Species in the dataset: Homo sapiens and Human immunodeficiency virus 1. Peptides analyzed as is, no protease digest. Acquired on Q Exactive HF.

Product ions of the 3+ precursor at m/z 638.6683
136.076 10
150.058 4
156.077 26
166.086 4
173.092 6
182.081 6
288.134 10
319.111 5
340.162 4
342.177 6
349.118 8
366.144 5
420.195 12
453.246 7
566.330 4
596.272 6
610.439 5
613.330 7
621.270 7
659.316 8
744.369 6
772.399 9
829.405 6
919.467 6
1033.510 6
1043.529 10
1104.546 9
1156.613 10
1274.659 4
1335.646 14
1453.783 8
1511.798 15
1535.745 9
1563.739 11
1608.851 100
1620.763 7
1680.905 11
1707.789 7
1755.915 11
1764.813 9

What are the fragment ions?
156.077 y1, 288.134 b3-H2O, 340.162 internal PGAN, 342.177 y3, 453.246 internal PGANI, 566.330 internal PGANII, 613.330 y6, 744.369 y7, 1043.529 y10, 1156.613 y11, 1511.798 y15, 1608.851 y16, 1755.915 y17

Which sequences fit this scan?
  ASFPGANIIGNKMSAISVH 0.99
Looks chimeric with: TAANFLSRSFY (2+), giving 173.092 b2, 182.081 y1, 659.316 y5, 772.399 y6, 919.467 y7, 1033.510 y8, 1104.546 y9